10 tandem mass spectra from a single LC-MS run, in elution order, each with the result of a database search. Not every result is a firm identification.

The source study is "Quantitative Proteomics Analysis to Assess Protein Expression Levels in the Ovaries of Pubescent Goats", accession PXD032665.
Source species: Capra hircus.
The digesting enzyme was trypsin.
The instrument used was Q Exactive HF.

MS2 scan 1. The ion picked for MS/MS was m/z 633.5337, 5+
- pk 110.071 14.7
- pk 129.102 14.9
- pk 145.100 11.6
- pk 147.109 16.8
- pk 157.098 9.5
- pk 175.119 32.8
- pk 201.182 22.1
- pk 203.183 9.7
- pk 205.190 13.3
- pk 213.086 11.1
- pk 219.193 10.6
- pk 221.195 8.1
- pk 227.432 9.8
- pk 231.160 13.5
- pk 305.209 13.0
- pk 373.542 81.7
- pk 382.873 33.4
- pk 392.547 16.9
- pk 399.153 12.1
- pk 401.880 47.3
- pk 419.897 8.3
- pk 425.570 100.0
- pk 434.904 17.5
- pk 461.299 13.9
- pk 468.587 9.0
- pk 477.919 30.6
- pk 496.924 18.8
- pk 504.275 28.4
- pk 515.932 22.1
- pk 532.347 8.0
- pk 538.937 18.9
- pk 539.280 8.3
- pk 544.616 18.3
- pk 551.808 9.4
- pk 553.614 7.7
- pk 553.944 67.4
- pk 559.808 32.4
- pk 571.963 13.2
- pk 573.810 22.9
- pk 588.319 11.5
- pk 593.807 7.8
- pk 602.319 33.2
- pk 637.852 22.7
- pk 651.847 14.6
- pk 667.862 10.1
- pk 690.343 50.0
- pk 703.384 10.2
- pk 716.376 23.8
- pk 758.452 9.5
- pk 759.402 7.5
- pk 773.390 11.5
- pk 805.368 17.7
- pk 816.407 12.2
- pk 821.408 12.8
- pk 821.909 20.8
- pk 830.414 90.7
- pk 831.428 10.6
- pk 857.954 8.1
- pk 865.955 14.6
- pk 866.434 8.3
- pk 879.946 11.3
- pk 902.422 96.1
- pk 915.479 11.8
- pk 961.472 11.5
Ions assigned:
immonium H 110.07
internal GV-CO 129.10
internal GV 157.10
y1 175.12
internal PD 213.09
b8^3+ 382.87
internal PDAD 399.15
b9^3+ 401.88
b10^3+ 434.90
b11^3+ 477.92
b12^3+ 496.92
y4 504.28
b13^3+ 515.93
b2 532.35
b14^3+ 553.94
b8^2+ 573.81
b9-NH3^2+ 593.81
b9^2+ 602.32
b10^2+ 651.85
y9^2+ 667.86
y6 690.34
y10^2+ 703.38
b11^2+ 716.38
b13^2+ 773.39
y7 805.37
b14-H2O^2+ 821.41
b14-NH3^2+ 821.91
b14^2+ 830.41
y14-H2O^2+ 857.95
b15^2+ 879.95
y8 902.42
b16^2+ 915.48
Proposed sequence: (itraq8)-ARAPDHGHGVEGGNVAK(itraq8)PDADVTER, probability 0.99
Formula: C119[13C]14H215N43[15N]2O44; Monoisotopic mass: 3162.6380 Da; Mass error: -1.9 ppm; Backbone bonds with an ion: 15 of 24; Measured neutral mass: 3162.632 Da

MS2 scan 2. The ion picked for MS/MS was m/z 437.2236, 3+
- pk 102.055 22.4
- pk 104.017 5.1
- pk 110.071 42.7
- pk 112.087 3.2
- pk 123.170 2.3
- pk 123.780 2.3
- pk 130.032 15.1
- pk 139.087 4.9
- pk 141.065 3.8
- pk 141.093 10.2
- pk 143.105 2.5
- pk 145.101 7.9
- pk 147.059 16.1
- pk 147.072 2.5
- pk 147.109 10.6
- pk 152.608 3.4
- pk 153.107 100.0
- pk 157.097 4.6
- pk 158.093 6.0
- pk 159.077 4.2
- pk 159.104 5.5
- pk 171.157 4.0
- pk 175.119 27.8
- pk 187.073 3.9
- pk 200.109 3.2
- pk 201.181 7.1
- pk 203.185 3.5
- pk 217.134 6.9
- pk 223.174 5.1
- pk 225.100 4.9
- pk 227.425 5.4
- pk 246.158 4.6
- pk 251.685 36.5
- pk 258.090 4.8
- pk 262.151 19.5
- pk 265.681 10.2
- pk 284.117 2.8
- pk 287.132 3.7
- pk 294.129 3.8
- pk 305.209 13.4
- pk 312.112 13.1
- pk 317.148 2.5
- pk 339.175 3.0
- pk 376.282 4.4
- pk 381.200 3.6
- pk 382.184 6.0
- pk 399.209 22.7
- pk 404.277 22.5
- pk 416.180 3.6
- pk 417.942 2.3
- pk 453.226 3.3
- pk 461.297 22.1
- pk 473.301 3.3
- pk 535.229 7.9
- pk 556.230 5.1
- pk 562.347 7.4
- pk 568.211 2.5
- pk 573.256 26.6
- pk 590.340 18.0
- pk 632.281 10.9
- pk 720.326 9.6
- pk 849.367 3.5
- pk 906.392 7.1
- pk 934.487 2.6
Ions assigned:
immonium E 102.06
immonium H 110.07
immonium R-NH3 112.09
y1-NH3 158.09
internal GE-CO 159.08
y1 175.12
internal GE 187.07
y3^2+ 200.11
internal HS 225.10
y2 262.15
internal C(pam)H-CO 284.12
y4^2+ 287.13
internal C(pam)H 312.11
a1 376.28
y3-H2O 381.20
y3-NH3 382.18
y3 399.21
b1 404.28
y6-H2O^2+ 416.18
b2 461.30
y4-NH3 556.23
a3 562.35
y4 573.26
b3 590.34
y5 720.33
y6 849.37
y7 906.39
Proposed sequence: (itraq8)-VGEFC(pam)HSR, probability 0.90
Formula: C49[13C]7H88N17[15N]O16S; Monoisotopic mass: 1308.6552 Da; Mass error: -4.7 ppm; Backbone bonds with an ion: 7 of 7; Measured neutral mass: 1308.649 Da

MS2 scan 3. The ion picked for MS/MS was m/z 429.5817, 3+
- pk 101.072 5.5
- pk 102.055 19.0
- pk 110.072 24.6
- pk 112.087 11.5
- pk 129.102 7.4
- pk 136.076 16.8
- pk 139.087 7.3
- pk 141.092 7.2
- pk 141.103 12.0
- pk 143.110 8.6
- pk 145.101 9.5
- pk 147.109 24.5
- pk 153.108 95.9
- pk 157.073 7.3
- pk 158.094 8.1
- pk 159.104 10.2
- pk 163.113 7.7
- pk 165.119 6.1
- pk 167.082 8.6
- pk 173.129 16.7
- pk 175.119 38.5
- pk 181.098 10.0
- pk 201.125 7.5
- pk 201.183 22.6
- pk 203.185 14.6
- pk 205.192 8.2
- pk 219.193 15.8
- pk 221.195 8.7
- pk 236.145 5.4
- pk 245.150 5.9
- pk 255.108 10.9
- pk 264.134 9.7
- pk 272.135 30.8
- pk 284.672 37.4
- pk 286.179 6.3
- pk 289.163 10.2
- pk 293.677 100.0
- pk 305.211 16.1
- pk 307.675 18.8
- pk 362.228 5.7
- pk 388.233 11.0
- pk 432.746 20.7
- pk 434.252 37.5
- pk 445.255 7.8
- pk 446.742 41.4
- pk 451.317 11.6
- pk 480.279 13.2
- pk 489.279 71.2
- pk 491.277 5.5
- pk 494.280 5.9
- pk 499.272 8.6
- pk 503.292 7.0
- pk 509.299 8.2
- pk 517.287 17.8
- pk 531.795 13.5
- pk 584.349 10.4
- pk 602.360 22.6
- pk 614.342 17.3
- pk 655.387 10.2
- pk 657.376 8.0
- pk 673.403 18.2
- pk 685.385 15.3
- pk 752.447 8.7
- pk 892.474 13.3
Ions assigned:
immonium E 102.06
immonium R-NH3 112.09
y1-NH3 158.09
y1 175.12
y2-NH3 272.14
internal AIT 286.18
y2 289.16
cleaved tag 305.21
y3 388.23
b1 434.25
y4 489.28
b2 517.29
y5-H2O 584.35
y5 602.36
b3 614.34
y6-H2O 655.39
y6 673.40
b4 685.39
y7-H2O 752.45
Proposed sequence: (itraq8)-ET(-h2o)PAITVNR, probability 0.85
Formula: C49[13C]7H95N16[15N]O17; Monoisotopic mass: 1285.7297 Da; Mass error: -5.0 ppm; Backbone bonds with an ion: 8 of 8; Measured neutral mass: 1285.723 Da

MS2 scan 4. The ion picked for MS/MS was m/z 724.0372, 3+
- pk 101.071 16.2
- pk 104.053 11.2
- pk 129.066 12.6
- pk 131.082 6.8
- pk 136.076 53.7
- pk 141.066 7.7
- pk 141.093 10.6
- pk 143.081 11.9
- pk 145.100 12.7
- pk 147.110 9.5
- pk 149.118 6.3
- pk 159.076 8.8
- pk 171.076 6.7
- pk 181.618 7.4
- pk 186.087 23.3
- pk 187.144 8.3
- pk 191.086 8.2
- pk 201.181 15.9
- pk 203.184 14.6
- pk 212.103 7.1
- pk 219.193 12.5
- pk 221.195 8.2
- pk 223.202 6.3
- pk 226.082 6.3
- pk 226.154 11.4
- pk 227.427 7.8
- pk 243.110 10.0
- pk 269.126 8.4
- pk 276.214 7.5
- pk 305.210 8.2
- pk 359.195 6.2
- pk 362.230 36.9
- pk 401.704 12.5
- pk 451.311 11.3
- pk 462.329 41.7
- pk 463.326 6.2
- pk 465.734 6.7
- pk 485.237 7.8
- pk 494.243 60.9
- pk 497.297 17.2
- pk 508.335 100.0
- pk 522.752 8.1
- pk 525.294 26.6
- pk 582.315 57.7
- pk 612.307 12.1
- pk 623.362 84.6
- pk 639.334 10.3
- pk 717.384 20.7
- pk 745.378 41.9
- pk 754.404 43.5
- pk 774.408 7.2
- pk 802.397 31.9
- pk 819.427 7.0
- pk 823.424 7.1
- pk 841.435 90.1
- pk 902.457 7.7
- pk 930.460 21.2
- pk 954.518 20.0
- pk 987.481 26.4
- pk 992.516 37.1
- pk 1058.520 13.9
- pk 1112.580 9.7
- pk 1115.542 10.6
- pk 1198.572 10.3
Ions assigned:
immonium Q 101.07
immonium M 104.05
internal GA 129.07
internal GT-CO 131.08
immonium Y 136.08
internal GT-H2O 141.07
internal GT 159.08
internal GQ 186.09
cleaved tag 305.21
b1 362.23
y1 451.31
a2 497.30
b2 525.29
b3 582.32
y9-NH3^2+ 612.31
y2 623.36
a4 717.38
b4 745.38
y3 754.40
a5 774.41
b5 802.40
y4-H2O 823.42
y4 841.44
a6 902.46
b6 930.46
y5 954.52
b7 987.48
b8 1058.52
y7 1112.58
b9 1115.54
b10-H2O 1198.57
Proposed sequence: (itraq8)-GYGYGQGAGTLSMD(cam)K(itraq8), probability 0.75
Measured neutral mass: 2169.090 Da

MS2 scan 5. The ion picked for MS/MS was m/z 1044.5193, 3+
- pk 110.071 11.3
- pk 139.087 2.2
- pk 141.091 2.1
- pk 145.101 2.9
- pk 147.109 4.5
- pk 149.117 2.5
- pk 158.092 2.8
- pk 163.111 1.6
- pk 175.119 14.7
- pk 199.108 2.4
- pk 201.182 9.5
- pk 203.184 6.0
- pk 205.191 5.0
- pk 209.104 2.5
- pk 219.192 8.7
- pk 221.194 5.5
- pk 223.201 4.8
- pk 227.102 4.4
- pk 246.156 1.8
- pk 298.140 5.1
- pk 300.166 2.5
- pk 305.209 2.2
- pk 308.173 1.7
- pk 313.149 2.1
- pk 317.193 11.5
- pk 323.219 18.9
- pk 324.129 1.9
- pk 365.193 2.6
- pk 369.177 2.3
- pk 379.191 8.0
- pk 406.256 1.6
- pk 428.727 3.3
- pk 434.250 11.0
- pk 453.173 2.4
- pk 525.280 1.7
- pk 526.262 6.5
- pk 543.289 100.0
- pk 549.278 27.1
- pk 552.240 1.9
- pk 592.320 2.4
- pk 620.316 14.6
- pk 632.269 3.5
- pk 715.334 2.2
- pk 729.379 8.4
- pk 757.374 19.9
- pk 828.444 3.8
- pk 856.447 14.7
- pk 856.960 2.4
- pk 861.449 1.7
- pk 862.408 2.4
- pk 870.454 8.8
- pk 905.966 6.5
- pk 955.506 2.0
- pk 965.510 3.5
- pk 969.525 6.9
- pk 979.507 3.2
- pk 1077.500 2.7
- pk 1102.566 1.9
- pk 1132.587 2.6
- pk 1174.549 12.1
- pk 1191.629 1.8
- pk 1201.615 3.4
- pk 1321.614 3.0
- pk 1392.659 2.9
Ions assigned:
immonium H 110.07
y1-NH3 158.09
y1 175.12
y2 246.16
internal PEA 298.14
y3-NH3 300.17
internal AHV 308.17
internal PTN 313.15
y3 317.19
internal DAH 324.13
internal PEAA 369.18
internal EDAH 453.17
y5-H2O 525.28
y5-NH3 526.26
y5 543.29
internal PTNFGD 632.27
y7 715.33
y8 862.41
y10 1077.50
y11 1174.55
y12 1321.61
y13 1392.66
Proposed sequence: (itraq8)-FREDAHVLYSSEAFPTNFGDPEAAR picked at isotope +1, probability 0.90
Formula: C133[13C]7H204N37[15N]O44; Monoisotopic mass: 3129.5099 Da; Backbone bonds with an ion: 10 of 24; Measured neutral mass: 3130.536 Da (M+1 peak)

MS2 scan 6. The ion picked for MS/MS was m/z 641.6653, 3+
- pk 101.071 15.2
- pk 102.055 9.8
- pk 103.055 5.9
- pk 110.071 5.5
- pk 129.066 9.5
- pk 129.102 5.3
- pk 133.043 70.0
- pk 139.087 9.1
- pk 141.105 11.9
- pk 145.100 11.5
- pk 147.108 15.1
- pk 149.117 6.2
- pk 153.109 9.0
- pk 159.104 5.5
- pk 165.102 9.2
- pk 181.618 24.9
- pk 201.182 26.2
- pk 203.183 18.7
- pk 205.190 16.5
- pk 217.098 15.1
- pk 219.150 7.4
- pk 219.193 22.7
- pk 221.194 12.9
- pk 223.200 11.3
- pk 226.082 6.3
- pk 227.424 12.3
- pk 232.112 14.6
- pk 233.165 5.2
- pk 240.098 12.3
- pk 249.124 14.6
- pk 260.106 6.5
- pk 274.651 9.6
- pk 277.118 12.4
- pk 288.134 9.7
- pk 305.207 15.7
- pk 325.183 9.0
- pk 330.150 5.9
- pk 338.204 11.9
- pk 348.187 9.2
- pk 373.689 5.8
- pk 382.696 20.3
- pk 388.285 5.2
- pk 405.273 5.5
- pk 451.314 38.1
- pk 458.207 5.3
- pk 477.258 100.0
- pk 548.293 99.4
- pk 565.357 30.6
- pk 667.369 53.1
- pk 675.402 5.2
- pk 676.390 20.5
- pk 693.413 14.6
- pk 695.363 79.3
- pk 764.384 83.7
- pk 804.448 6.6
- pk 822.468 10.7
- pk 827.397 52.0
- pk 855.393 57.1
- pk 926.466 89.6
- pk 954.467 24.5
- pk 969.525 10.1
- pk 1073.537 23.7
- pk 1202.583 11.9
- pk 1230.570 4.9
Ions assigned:
immonium Q 101.07
immonium E 102.06
immonium C(cam) 133.04
internal C(cam)V-CO 232.11
internal FE-CO 249.12
internal C(cam)V 260.11
internal FE 277.12
y1 451.31
b1 477.26
b2 548.29
y2 565.36
a3 667.37
y3-H2O 675.40
y3-NH3 676.39
y3 693.41
b3 695.36
y4-H2O 804.45
a4 827.40
b4 855.39
a5 926.47
b5 954.47
y5 969.53
b7 1230.57
Proposed sequence: (itraq8)-D(cam)AFC(cam)VFEQNK(itraq8), probability 0.90
Formula: C71[13C]14H131N21[15N]2O25S; Monoisotopic mass: 1921.9818 Da; Mass error: -4.0 ppm; Backbone bonds with an ion: 8 of 9; Measured neutral mass: 1921.974 Da

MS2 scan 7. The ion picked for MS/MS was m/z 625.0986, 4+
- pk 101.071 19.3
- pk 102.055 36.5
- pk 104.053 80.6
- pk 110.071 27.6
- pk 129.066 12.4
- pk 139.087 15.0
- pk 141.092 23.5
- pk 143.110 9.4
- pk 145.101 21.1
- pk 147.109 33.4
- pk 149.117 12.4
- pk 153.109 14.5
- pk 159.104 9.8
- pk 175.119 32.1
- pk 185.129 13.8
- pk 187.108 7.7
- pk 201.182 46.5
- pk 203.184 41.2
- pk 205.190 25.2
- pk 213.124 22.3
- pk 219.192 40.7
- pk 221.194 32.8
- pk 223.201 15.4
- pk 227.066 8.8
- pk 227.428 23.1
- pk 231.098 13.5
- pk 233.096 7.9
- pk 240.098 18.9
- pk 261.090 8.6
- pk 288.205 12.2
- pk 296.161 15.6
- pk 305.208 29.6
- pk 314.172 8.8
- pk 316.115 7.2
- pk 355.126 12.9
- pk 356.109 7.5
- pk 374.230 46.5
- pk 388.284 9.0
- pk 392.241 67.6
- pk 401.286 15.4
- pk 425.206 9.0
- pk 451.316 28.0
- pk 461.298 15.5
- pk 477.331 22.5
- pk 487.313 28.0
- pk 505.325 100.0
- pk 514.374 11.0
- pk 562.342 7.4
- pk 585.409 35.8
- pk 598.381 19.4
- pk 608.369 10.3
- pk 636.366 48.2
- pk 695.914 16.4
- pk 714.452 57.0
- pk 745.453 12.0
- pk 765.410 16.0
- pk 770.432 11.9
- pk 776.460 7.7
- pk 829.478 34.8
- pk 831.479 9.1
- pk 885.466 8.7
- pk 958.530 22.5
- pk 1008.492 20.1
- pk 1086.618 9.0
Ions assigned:
immonium Q 101.07
immonium E 102.06
immonium M 104.05
y1 175.12
internal AL 185.13
internal ME-CO 233.10
internal ME 261.09
y2 288.21
internal EAL-H2O 296.16
internal EAL 314.17
internal N(deam)EA 316.12
b1 392.24
y3 401.29
a2 477.33
b2-H2O 487.31
b2 505.33
y4 514.37
y5 585.41
a3 608.37
b3 636.37
y9^2+ 695.91
y6 714.45
y10^2+ 745.45
b4 765.41
b8^2+ 770.43
y7 829.48
y8 958.53
b6 1008.49
Proposed sequence: (itraq8)-SLMEQDVK(itraq8)EN(deam)EALLLR, probability 0.99
Formula: C94[13C]14H185N27[15N]2O35S; Monoisotopic mass: 2496.3719 Da; Mass error: -2.6 ppm; Backbone bonds with an ion: 14 of 15; Measured neutral mass: 2496.365 Da

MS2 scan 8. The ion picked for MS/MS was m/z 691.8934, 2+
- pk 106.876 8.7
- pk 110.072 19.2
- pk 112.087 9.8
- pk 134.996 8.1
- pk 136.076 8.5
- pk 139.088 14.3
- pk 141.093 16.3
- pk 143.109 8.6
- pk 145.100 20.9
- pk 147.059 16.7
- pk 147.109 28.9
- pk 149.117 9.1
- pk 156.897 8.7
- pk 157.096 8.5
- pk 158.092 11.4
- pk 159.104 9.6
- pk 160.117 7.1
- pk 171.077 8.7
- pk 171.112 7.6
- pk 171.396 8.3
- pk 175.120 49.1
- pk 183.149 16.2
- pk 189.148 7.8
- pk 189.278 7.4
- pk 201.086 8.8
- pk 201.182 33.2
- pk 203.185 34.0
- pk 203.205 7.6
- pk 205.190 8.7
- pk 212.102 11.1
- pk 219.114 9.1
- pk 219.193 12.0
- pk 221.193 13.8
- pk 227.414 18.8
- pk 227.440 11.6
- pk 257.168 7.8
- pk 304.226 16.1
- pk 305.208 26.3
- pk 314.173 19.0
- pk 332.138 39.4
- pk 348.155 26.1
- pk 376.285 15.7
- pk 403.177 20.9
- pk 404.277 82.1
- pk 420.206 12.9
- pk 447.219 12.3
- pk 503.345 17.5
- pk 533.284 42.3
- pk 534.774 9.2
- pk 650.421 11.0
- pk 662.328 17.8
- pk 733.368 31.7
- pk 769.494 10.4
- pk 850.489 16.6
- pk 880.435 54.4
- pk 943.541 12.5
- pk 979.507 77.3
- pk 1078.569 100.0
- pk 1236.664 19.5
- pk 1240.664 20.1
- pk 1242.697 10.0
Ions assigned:
immonium R-NH3 112.09
y1-NH3 158.09
y1 175.12
internal AE 201.09
internal FA 219.11
internal AEL 314.17
y2-NH3 332.14
internal FAE 348.16
a1 376.29
y3-NH3 403.18
b1 404.28
y3 420.21
b2 503.35
y4 533.28
b3 650.42
y5 662.33
y6 733.37
b5 850.49
y7 880.44
y8 979.51
Proposed sequence: (itraq8)-VVFAELAC(pam)R, probability 0.75
Measured neutral mass: 1381.772 Da

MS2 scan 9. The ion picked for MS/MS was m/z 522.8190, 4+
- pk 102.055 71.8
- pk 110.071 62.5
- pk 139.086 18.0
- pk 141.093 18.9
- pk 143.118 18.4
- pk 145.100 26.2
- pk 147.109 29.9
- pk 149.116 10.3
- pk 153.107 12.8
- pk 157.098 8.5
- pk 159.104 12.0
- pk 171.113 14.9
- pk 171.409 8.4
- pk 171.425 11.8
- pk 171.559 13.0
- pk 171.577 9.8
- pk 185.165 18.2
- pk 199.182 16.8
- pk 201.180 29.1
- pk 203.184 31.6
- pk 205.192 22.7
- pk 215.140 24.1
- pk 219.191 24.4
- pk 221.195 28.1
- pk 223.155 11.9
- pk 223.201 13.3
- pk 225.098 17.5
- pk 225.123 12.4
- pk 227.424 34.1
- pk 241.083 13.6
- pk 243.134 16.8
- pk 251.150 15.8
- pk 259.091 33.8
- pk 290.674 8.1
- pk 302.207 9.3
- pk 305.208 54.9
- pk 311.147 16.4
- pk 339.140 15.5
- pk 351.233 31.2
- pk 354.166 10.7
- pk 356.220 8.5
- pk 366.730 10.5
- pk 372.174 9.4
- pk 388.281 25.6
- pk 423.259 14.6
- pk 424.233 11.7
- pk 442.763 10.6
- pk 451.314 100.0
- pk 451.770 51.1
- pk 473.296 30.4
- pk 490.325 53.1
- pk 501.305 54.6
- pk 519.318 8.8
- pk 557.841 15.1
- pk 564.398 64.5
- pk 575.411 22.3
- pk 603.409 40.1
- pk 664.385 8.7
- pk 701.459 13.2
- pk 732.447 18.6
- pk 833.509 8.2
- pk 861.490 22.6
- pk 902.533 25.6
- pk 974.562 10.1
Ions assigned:
immonium E 102.06
immonium H 110.07
internal GL-CO 143.12
internal VG 157.10
internal GL 171.11
internal LE-CO 215.14
internal HL-CO 223.16
internal SH 225.10
internal LE-H2O 225.12
internal EE-H2O 241.08
internal LE 243.13
internal HL 251.15
internal EE 259.09
b3^2+ 302.21
internal GGSH 339.14
y3^2+ 351.23
internal LEE-H2O 354.17
b4^2+ 366.73
internal LEE 372.17
y5^2+ 423.26
y6-H2O^2+ 442.76
y1 451.31
y6^2+ 451.77
b2-NH3 473.30
b2 490.33
y7^2+ 501.31
y8^2+ 557.84
y2 564.40
a3 575.41
b3 603.41
y3 701.46
b4 732.45
b5 861.49
y6 902.53
b6 974.56
Proposed sequence: K(itraq8)GLEELLVGGSHLK(itraq8), probability 0.99
Formula: C80[13C]14H162N24[15N]2O26; Monoisotopic mass: 2087.2564 Da; Mass error: -4.5 ppm; Backbone bonds with an ion: 11 of 13; Measured neutral mass: 2087.247 Da

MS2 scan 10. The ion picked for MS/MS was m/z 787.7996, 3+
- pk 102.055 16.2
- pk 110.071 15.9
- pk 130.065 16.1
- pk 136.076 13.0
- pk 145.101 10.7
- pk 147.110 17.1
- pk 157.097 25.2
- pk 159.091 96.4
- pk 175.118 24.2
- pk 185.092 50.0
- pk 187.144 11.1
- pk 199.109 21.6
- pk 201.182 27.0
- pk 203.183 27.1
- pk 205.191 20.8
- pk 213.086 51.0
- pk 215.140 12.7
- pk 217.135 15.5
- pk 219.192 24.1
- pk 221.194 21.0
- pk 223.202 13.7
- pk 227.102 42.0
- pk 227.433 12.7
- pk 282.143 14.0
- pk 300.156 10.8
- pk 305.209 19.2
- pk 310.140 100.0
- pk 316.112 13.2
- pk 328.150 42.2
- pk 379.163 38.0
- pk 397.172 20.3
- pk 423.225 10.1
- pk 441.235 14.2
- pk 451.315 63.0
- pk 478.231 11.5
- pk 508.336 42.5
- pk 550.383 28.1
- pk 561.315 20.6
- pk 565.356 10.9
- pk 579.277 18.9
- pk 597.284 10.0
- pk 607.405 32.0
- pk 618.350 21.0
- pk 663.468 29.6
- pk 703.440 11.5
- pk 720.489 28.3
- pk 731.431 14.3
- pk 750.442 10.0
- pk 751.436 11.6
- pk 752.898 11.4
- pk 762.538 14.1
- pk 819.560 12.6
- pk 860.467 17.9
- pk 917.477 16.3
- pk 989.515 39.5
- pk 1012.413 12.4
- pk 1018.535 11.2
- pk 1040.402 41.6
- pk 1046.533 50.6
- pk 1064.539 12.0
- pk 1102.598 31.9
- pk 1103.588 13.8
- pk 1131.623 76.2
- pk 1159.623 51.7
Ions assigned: none made
Proposed sequence: no peptide assigned
Measured neutral mass: 2360.377 Da